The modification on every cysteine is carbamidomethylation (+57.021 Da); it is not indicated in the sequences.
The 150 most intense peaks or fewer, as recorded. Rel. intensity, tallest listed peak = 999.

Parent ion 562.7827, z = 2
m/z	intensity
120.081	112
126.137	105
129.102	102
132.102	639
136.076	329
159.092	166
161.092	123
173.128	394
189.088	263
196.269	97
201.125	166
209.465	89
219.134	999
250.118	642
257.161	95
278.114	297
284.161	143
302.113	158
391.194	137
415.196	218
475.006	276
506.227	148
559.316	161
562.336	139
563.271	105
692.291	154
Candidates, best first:
1. NYLDWLTSI, 0.99
Modified residues: none; Calculated monoisotopic mass: 1123.5550 Da; Mass error: -3.7 ppm; Intensity explained: 71%; Protein match: Lon protease homolog, mitochondrial (Lonp1, A0A9J7G0I4); Protein's organism: Cricetulus griseus; Observed mass: 1123.551 Da; Stretches of unproven order: N1-Y2, L6-T7
Ion assignments:
219.134: y2
250.118: a2
132.102: y1
136.076: imm(Y)
278.114: b2
189.088: internal TS
415.196: internal LDW
159.092: imm(W)
201.125: y2-H2O
302.113: internal DW
692.291: b5
506.227: b4
391.194: b3
161.092: internal TS-CO

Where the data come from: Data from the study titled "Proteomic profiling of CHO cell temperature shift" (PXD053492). Material from Cricetulus griseus was analysed. Recorded for this sample: strain: CHO-K1 (monoclonal antibody producing); material: cells; medium: SFM-II; treatment: 37 °C (no shift). Proteins were digested with trypsin. How were the spectra acquired? On Orbitrap Eclipse, using HCD.